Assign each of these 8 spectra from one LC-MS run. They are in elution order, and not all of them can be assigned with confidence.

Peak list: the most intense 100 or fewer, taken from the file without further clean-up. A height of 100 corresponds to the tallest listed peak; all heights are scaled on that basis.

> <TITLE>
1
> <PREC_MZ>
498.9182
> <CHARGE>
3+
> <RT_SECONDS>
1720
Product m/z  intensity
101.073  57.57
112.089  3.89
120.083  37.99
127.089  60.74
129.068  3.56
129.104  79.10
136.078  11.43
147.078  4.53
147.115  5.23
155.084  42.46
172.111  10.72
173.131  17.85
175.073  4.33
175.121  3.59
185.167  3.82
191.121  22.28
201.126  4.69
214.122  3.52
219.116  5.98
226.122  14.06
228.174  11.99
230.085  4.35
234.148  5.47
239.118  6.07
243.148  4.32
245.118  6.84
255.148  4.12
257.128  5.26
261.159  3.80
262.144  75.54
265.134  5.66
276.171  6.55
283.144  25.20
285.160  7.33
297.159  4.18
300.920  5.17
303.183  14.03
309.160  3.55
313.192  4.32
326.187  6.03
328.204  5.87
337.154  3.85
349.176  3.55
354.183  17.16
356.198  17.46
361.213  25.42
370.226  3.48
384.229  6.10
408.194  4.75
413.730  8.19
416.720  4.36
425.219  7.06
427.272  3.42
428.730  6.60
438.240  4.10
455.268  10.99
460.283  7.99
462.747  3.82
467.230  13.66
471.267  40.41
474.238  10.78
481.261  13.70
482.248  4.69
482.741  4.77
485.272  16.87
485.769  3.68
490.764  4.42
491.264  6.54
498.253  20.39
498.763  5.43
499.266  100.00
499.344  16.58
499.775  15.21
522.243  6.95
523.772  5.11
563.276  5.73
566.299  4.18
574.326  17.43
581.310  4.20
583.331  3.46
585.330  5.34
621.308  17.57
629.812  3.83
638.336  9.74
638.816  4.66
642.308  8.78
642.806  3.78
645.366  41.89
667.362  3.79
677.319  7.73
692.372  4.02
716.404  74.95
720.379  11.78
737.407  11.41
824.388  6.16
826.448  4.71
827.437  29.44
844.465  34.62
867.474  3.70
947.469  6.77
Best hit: AFETVN[+0.9840]AQDKNTR
Estimated confidence: 30%
Competing matches: none
Fragment ions:
mz,ion
101.073,immonium Q
120.083,immonium F
191.121,a2
474.238,y8 2+
947.469,y8
276.171,y2
219.116,b2
523.772,y9 2+
638.816,y11 2+
416.720,y7 2+
112.089,immonium R-NH3
629.812,y11-H2O 2+
175.121,y1

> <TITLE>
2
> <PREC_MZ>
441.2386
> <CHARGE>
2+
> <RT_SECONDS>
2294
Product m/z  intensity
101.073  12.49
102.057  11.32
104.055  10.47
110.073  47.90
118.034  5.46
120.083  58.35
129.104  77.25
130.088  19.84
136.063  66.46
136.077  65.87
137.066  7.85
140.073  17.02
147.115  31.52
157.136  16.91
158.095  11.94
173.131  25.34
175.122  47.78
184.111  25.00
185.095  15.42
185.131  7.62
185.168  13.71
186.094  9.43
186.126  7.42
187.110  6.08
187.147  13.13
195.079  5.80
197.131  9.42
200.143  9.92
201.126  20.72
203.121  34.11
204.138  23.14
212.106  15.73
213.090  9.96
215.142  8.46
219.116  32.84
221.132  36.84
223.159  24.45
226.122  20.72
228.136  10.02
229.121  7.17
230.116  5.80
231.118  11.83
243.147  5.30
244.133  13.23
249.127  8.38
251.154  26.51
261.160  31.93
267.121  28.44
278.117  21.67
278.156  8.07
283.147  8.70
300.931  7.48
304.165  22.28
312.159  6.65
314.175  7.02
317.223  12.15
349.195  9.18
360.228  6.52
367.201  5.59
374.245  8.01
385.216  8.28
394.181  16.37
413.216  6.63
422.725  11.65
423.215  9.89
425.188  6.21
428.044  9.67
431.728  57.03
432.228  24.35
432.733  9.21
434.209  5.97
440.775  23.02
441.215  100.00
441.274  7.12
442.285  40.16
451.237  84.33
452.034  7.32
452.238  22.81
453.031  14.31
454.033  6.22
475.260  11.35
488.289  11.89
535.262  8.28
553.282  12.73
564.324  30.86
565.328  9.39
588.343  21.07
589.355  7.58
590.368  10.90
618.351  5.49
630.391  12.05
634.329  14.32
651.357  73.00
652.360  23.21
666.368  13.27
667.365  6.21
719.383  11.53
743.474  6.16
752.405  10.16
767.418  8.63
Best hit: QTSLFER with an M+1 precursor
Estimated confidence: 99%
Competing matches: none
Mods: none
Backbone bonds with an ion: 6 of 6
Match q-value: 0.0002
Fragment ions:
mz,ion
451.237,y3
651.357,y5
120.083,immonium F
431.728,parent-H2O 2+
175.122,y1
564.324,y4
432.228,parent-H2O 2+ iso1
652.360,y5 iso1
452.238,y3 iso1
304.165,y2
212.106,b2-H2O
634.329,y5-NH3
101.073,a1
158.095,y1-NH3
102.057,immonium E
752.405,y6
213.090,b2-NH3
565.328,y4 iso1
432.733,parent-H2O 2+ iso2
434.209,y3-NH3
230.116,b2

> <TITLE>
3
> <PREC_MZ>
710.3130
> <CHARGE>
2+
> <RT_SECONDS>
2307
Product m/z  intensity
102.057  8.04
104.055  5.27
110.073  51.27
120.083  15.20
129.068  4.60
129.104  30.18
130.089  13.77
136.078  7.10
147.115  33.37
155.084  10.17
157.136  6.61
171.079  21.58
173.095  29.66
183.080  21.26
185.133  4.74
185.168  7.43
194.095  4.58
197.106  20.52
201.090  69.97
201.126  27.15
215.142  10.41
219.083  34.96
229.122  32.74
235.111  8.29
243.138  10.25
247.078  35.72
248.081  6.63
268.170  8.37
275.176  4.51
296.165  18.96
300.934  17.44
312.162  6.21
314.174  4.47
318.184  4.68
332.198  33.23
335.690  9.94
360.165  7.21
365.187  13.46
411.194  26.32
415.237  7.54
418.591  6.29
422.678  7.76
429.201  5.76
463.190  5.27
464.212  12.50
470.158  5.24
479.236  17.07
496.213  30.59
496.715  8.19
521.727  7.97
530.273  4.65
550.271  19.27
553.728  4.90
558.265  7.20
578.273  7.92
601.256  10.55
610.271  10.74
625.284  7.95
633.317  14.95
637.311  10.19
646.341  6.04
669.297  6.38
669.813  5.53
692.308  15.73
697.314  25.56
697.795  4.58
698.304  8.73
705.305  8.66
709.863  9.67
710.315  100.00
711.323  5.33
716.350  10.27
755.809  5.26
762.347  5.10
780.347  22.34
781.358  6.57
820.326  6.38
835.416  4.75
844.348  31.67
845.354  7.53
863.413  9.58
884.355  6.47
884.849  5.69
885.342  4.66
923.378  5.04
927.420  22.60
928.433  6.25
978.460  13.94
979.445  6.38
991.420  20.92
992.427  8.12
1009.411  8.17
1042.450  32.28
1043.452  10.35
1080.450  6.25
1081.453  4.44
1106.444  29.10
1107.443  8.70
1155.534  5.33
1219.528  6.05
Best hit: EALDFM[+31.9898]MAM[+15.9949]GQK
Estimated confidence: 60%
Competing matches: EALDFMM[+31.9898]AM[+15.9949]GQK, probability 30%
Fragment ions, taking the likeliest candidate:
mz,ion
710.315,parent 2+
201.090,b2
147.115,y1
332.198,y3
1042.450,y9-CH4SO
844.348,y7
496.213,y8 2+
129.104,y1-H2O
173.095,a2
1106.444,y9
411.194,b4-H2O
927.420,y8-CH4SO
780.347,y7-CH4SO
183.080,b2-H2O
991.420,y8
550.271,y5
296.165,b3-H2O
479.236,y4
120.083,immonium F
130.089,y1-NH3
464.212,y8-CH4SO 2+
610.271,y10 2+
1043.452,y9-CH4SO iso1
1107.443,y9 iso1
496.715,y8 2+ iso1
992.427,y8 iso1
102.057,a1
521.727,y9-CH4SO 2+
578.273,y10-CH4SO 2+
422.678,y7 2+
415.237,y4-CH4SO
845.354,y7 iso1
558.265,b5-H2O
781.358,y7-CH4SO iso1
1219.528,y10
429.201,b4
1155.534,y10-CH4SO
104.055,immonium M
923.378,b8-H2O
553.728,y9 2+
275.176,y2
314.174,b3
1081.453,b10-CH4SO

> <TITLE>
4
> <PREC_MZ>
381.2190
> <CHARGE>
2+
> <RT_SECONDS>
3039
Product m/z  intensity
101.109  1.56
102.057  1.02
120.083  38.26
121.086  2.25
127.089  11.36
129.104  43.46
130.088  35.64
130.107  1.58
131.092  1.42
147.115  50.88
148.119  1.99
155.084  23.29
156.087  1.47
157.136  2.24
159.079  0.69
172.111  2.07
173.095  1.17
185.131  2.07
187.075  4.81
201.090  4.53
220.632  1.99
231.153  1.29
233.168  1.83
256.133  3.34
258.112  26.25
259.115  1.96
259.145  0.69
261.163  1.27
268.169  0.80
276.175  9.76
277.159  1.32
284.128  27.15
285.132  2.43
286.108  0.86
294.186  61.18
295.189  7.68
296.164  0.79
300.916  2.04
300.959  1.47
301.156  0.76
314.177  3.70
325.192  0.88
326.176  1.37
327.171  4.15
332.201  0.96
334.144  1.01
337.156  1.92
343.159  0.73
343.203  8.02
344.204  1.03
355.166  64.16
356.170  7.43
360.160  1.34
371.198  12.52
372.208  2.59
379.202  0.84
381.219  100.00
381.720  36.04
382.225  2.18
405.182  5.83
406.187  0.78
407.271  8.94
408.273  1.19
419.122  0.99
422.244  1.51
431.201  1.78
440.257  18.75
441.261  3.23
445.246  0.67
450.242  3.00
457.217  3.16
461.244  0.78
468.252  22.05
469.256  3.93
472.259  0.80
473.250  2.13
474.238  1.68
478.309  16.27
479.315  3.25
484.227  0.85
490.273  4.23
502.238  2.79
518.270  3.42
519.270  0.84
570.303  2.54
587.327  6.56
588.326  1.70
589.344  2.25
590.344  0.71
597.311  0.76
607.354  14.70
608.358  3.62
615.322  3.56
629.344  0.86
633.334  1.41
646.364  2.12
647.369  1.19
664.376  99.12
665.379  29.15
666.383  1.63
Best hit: PGEAIFK
Estimated confidence: 99%
Competing matches: none
Mods: none
Backbone bonds with an ion: 6 of 6
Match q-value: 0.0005
Specificity: one end was not made by the enzyme
Fragment ions:
mz,ion
381.219,parent 2+
664.376,y6
355.166,b4
294.186,y2
147.115,y1
129.104,y1-H2O
120.083,immonium F
381.720,parent 2+ iso1
130.088,y1-NH3
665.379,y6 iso1
284.128,b3
258.112,internal-GEA
155.084,b2
468.252,b5
440.257,a5
478.309,y4
607.354,y5
371.198,internal-GEAI
127.089,a2
276.175,y2-H2O
407.271,y3
295.189,y2 iso1
356.170,b4 iso1
587.327,a6
187.075,internal-GE
201.090,internal-EA
327.171,a4
469.256,b5 iso1
314.177,internal-EAI
608.358,y5 iso1
615.322,b6
256.133,a3
479.315,y4 iso1
441.261,a5 iso1
450.242,b5-H2O
285.132,b3 iso1
589.344,y5-H2O
121.086,immonium F iso1
157.136,internal-AI-CO
382.225,parent 2+ iso2
646.364,y6-H2O
185.131,internal-AI
148.119,y1 iso1
259.115,internal-GEA iso1
337.156,b4-H2O
233.168,internal-IF-CO
588.326,a6 iso1
666.383,y6 iso2
130.107,y1-H2O iso1
101.109,immonium K
156.087,b2 iso1
131.092,y1-NH3 iso1
277.159,y2-NH3
261.163,internal-IF
408.273,y3 iso1
647.369,y6-H2O iso1
173.095,internal-EA-CO
102.057,immonium E
332.201,internal-AIF
296.164,internal-EAI-H2O
461.244,internal-EAIF
597.311,b6-H2O
590.344,y5-H2O iso1
159.079,internal-GE-CO

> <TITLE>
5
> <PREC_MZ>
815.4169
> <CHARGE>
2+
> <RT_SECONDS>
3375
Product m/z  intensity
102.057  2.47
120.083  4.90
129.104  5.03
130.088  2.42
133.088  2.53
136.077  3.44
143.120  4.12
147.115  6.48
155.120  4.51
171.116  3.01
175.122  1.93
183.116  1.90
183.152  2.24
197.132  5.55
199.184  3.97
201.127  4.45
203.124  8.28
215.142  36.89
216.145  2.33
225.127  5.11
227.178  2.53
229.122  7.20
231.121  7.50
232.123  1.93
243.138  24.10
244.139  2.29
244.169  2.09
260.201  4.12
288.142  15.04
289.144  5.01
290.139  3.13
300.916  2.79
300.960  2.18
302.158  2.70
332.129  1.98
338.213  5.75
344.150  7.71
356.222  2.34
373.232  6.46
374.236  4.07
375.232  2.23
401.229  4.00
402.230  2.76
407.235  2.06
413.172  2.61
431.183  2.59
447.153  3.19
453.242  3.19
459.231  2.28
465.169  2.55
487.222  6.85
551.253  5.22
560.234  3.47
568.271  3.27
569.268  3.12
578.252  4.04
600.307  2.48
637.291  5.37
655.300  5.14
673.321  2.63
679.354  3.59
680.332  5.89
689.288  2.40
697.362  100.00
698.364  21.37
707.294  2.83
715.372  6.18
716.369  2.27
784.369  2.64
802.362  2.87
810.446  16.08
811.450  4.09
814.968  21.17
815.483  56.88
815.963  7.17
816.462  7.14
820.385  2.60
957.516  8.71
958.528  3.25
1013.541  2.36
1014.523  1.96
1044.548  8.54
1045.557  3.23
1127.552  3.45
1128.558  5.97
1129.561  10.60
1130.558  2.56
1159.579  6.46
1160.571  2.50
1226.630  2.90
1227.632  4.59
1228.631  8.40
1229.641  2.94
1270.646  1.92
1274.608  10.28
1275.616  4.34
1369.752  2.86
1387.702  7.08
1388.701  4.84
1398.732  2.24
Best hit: EILDDSFIPID[-18.0106]NEK
Estimated confidence: 85%
Competing matches: EILDDSFIPIDNE[-18.0106]K, probability 5%
Mods: dehydration on D11
Backbone bonds with an ion: 10 of 13
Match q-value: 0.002
Fragment ions, taking the likeliest candidate:
mz,ion
697.362,y6
215.142,a2
243.138,b2
698.364,y6 iso1
810.446,y7
1274.608,y11
957.516,y8
1044.548,y9
344.150,internal-LDD
229.122,internal-LD
1387.702,y12
487.222,y4
147.115,y1
1159.579,y10
680.332,y6-NH3
338.213,b3-H2O
551.253,internal-PID[-18.0106]NE
655.300,b6-H2O
225.127,b2-H2O
129.104,y1-H2O
120.083,immonium F
1388.701,y12 iso1
201.127,internal-LD-CO
1275.616,y11 iso1
811.450,y7 iso1
199.184,internal-IL-CO
679.354,y6-H2O
568.271,b5-H2O
1045.557,y9 iso1
453.242,b4-H2O
820.385,b7
431.183,internal-LDDS
465.169,internal-DDSF
227.178,internal-IL
600.307,y5
102.057,a1
130.088,y1-NH3
356.222,b3
216.145,a2 iso1
244.139,b2 iso1

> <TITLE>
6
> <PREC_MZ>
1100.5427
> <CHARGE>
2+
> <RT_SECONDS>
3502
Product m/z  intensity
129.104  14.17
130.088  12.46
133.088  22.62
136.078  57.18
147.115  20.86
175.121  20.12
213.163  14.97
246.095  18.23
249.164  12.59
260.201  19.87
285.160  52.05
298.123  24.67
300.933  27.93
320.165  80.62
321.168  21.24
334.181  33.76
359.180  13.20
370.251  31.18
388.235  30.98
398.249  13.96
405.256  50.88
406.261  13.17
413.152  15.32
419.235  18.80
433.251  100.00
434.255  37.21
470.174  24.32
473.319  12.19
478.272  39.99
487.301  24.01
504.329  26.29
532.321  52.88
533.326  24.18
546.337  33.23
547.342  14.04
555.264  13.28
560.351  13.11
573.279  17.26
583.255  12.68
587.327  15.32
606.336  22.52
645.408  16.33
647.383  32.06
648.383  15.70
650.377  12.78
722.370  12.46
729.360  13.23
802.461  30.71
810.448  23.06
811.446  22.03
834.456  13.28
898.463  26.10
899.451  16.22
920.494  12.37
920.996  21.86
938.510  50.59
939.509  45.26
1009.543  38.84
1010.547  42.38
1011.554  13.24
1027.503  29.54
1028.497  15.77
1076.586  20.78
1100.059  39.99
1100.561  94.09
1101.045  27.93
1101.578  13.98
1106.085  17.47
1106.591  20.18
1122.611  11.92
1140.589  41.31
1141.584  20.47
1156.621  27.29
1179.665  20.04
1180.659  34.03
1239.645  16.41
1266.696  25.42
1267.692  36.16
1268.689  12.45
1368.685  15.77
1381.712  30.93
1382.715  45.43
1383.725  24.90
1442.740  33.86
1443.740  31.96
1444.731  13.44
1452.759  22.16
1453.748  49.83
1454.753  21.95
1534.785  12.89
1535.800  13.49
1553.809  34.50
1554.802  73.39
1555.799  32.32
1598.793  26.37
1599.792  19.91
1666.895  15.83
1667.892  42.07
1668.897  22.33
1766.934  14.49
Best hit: EWDGITEEVLETM[+15.9949]YVNVR with an M+1 precursor
Estimated confidence: 99%
Competing matches: none
Mods: oxidation on M13
Backbone bonds with an ion: 10 of 17
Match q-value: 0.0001
Fragment ions:
mz,ion
136.078,immonium Y
1140.589,y9
388.235,y3
1027.503,y8
1598.793,y13
898.463,y7
298.123,b2-H2O
470.174,b4-H2O
487.301,y4
1076.586,y9-CH4SO
1141.584,y9 iso1
175.121,y1
1599.792,y13 iso1
1239.645,y10
1368.685,y11
413.152,b3-H2O
1535.800,y13-CH4SO iso1
834.456,y7-CH4SO
1534.785,y13-CH4SO
650.377,y5
583.255,b5-H2O

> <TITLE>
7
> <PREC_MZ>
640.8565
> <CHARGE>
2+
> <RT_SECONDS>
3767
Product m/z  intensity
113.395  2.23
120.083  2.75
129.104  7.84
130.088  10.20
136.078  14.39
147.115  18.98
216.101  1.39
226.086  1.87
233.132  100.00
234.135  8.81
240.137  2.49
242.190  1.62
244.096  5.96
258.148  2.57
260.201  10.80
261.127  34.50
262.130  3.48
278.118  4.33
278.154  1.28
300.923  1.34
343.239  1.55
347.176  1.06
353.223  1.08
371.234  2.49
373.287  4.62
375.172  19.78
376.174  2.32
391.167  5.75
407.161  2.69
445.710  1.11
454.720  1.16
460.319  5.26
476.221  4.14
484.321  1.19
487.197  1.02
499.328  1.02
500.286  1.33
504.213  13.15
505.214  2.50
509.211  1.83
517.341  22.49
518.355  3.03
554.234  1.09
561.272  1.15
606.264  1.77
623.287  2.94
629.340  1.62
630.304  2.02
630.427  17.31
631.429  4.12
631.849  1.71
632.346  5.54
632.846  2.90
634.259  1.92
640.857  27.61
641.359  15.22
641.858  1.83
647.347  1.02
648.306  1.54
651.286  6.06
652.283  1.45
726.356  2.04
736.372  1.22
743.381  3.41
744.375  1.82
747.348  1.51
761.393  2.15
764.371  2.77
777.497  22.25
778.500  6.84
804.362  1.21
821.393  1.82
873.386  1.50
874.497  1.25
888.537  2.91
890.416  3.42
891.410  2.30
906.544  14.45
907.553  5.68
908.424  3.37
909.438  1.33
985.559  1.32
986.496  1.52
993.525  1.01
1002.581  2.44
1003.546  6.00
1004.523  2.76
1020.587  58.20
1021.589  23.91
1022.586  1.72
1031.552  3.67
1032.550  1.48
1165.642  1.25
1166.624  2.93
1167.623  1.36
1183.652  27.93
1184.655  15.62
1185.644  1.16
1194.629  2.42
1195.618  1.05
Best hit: PYNEFLGSLIK
Estimated confidence: 99%
Competing matches: none
Mods: none
Backbone bonds with an ion: 10 of 10
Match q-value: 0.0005
Specificity: one end was not made by the enzyme
Fragment ions:
mz,ion
233.132,a2
1020.587,y9
261.127,b2
1183.652,y10
640.857,parent 2+
1021.589,y9 iso1
517.341,y5
777.497,y7
375.172,b3
147.115,y1
630.427,y6
1184.655,y10 iso1
641.359,parent 2+ iso1
906.544,y8
136.078,immonium Y
504.213,b4
260.201,y2
130.088,y1-NH3
234.135,a2 iso1
129.104,y1-H2O
778.500,y7 iso1
651.286,b5
244.096,internal-NE
391.167,internal-NEF
907.553,y8 iso1
632.346,parent-NH3 2+
460.319,y4
373.287,y3
278.118,internal-YN
476.221,a4
631.429,y6 iso1
262.130,b2 iso1
890.416,b8-H2O
908.424,b8
623.287,a5
1166.624,y10-NH3
888.537,y8-H2O
632.846,parent-NH3 2+ iso1
764.371,b6
120.083,immonium F
407.161,internal-YNE
258.148,internal-LGS
505.214,b4 iso1
240.137,internal-LGS-H2O
371.234,internal-LGSL
1002.581,y9-H2O
376.174,b3 iso1
634.259,b5-NH3
226.086,internal-NE-H2O
641.858,parent 2+ iso2
821.393,b7
1022.586,y9 iso2
631.849,parent-H2O 2+
242.190,y2-H2O
747.348,b6-NH3
216.101,internal-NE-CO
1167.623,y10-NH3 iso1
1165.642,y10-H2O
736.372,a6
804.362,b7-NH3
554.234,internal-YNEF
347.176,a3
499.328,y5-H2O

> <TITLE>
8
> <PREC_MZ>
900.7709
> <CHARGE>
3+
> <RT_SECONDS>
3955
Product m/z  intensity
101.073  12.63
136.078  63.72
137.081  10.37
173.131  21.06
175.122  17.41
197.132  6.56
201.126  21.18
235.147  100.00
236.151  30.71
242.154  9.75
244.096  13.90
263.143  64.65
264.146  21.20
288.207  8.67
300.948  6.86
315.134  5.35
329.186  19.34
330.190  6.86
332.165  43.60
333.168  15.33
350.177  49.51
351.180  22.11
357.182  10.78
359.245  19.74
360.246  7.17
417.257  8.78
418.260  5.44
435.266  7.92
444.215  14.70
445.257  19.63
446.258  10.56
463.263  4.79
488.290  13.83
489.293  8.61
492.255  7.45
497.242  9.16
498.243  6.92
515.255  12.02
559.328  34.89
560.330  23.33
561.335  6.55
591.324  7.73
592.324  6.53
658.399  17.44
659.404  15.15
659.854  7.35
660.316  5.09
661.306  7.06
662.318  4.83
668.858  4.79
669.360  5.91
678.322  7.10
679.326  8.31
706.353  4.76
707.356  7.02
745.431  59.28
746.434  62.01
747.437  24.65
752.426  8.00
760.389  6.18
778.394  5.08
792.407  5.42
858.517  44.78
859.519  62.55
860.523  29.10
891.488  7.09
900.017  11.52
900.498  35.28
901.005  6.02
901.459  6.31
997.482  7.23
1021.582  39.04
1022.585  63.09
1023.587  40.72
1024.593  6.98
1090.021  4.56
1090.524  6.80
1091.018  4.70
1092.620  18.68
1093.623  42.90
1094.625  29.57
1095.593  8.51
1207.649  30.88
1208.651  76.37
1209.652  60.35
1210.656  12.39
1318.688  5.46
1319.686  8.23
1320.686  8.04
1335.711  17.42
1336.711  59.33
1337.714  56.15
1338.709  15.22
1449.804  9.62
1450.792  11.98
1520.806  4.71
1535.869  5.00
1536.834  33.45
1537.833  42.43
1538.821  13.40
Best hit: AGLDYWESVNLSMHDSLDELFEK with an M+2 precursor
Estimated confidence: 30%
Competing matches: none
Fragment ions:
mz,ion
136.078,immonium Y
329.186,a4
101.073,a2
357.182,b4
137.081,immonium Y iso1
242.154,b3
330.190,a4 iso1
1090.524,y18 2+ iso1
1091.018,y18 2+ iso2
1090.021,y18 2+

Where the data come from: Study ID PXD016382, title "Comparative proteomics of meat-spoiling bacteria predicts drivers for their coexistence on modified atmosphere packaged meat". Recorded for this sample: material: bacterial cells; medium: meat simulation medium; time: exponential growth phase. Protein digestion was performed with trypsin. The mass spectrometer used was Q Exactive HF-X, with HCD as the fragmentation method.